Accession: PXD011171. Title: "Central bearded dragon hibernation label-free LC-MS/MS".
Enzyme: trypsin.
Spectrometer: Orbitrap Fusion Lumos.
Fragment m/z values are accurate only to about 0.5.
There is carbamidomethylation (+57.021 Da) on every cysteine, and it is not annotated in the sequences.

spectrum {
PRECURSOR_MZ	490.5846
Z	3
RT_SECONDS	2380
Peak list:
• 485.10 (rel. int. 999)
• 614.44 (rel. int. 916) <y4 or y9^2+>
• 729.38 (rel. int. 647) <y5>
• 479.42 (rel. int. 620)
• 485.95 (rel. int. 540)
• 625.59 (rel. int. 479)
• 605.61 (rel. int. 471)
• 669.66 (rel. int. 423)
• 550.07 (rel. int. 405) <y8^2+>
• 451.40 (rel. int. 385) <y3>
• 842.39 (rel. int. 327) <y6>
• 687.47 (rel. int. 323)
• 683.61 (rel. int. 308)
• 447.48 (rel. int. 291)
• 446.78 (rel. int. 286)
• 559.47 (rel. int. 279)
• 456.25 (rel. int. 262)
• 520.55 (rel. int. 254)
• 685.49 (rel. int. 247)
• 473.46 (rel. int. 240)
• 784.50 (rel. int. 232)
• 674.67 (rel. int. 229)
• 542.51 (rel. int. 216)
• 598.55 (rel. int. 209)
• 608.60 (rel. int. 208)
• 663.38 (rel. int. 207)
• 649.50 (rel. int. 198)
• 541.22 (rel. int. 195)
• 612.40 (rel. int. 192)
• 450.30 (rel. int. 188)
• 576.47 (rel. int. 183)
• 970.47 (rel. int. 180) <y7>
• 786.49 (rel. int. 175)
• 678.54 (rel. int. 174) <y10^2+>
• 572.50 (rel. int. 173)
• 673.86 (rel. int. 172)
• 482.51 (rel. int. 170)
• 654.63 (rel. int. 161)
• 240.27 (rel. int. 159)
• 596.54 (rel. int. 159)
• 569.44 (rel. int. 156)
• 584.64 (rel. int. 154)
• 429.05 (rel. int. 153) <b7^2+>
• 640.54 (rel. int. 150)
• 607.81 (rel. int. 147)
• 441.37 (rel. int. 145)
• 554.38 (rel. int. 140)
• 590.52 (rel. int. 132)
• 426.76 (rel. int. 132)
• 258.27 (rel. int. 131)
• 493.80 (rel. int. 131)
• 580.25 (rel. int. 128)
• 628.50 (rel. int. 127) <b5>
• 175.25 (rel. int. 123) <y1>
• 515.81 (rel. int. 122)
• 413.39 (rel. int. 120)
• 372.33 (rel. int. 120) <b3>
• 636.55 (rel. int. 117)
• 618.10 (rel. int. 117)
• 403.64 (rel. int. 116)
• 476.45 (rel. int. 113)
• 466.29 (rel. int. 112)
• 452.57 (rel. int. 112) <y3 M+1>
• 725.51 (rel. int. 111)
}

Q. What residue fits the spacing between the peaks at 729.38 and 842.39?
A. The gap is 113.01, which matches leucine or isoleucine (L/I), residue mass 113.08.

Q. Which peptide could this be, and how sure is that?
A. {"NQEKKIDYFER": "high, 99%"}

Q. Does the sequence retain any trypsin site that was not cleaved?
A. missed=2; after K4 and K5.

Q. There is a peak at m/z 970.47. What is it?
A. What appears at m/z 970.47 is y7, namely the last 7 residues (KIDYFER), charge 1+.

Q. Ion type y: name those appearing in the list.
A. y1, y3, y5, y6, y7, y8 and y10.